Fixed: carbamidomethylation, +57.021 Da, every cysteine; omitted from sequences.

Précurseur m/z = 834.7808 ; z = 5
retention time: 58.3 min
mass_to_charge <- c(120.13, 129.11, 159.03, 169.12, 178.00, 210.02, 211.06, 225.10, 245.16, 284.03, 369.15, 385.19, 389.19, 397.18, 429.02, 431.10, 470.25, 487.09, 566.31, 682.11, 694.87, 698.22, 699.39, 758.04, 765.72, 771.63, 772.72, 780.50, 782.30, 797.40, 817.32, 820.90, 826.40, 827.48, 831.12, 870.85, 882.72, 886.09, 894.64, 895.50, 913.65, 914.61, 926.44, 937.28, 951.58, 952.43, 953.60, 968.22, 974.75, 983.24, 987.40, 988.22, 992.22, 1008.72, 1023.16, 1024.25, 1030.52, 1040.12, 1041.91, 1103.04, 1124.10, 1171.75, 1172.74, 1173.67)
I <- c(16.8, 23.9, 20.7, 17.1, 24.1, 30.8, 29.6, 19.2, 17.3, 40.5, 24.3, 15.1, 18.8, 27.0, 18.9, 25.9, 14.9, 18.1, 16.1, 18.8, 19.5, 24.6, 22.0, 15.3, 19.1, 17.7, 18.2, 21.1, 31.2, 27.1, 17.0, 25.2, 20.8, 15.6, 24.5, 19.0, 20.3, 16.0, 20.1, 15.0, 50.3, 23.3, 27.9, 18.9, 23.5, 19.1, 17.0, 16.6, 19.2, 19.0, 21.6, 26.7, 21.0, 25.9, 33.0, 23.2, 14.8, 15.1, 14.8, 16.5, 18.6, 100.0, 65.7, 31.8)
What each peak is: y_4++ (210.02); y_13++ (771.63); y_14++ (820.90); y_15++ (894.64); y_18++ (1023.16); y_21++ (1171.75); y_25+++ (913.65); b_2 (225.10); b_3 (385.19); b_6 (698.22); b_7 (797.40); b_8 (926.44); y_1-H2O (129.11); a_4 (470.25); parent-H2O^5 (831.12); imm F (120.13)
Proposed peptide: SHCIAEVENDEM(ox)PADLPSLAADFVESKDVCKNYAEAK selected as M+1
Chance of being right: 70%
Not ruled out: SHCIAEVEN(deam)DEM(ox)PADLPSLAADFVESKDVCKNYAEAK, 15%; none of these, 15%
Source protein: Albumin (ALB, P02768); Residues: 311-347

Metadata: The origin of the sample is Homo sapiens. Sample details: material: cerebrospinal fluid. The digestion used trypsin. Instrument = Orbitrap Fusion Lumos; fragmentation = HCD. The fragment scans are low resolution (about ±0.5 m/z).